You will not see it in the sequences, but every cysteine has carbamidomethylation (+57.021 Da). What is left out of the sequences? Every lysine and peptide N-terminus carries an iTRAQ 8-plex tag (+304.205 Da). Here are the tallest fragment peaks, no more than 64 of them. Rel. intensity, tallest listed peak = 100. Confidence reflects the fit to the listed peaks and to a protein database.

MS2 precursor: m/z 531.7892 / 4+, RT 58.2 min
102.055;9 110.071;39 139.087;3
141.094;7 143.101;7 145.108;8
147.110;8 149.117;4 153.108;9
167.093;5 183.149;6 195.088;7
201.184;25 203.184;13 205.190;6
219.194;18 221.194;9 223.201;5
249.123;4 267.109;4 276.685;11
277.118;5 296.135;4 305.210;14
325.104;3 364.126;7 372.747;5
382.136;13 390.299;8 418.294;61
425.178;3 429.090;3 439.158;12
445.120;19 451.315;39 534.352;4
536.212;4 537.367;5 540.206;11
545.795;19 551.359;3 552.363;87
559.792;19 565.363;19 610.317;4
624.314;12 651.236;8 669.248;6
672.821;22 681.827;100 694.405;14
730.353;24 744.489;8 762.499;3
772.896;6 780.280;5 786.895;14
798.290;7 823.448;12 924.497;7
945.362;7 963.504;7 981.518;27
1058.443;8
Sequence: LFEETGHEDPITK [99%]
Modified residues: only the fixed ones | Molecular formula: C81[13C]14H150N22[15N]2O30 | Calculated monoisotopic mass: 2123.1360 Da | Mass error: -3.9 ppm | Intensity explained: 72% | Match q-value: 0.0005 | From protein: Prolyl endopeptidase-like (Prepl, Q5HZA6) | Order taken from the database: none
Annotation:
  681.827 b9(2+)
  552.363 y2
  418.294 b1
  451.315 y1
  110.071 Imm-H
  981.518 b6
  730.353 b10(2+)
  672.821 b9-H2O(2+)
  559.792 b7(2+)
  565.363 b2
  786.895 b11(2+)
  305.210 tag ion
  694.405 b3
  382.136 int(HED)
  823.448 b4
  439.158 int(GHED)
  624.314 b8(2+)
  276.685 y2(2+)
  102.055 Imm-E
  744.489 y4-H2O
  390.299 a1
  195.088 int(GH)
  963.504 b6-H2O
  924.497 b5
  364.126 int(HED-H2O)
  372.747 y4-H2O(2+)
  167.093 int(GH-CO)
  277.118 int(FE)
  537.367 a2
  267.109 int(HE)
  534.352 y2-H2O
  249.123 int(FE-CO)
  296.135 int(TGH)
  425.178 int(ETGH)
  762.499 y4

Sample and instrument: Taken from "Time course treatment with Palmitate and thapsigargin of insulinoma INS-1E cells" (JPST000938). Source species: Rattus rattus. The proteins were cleaved with trypsin. The peptide ions were fragmented by HCD; the mass spectrometer was LTQ Orbitrap Velos.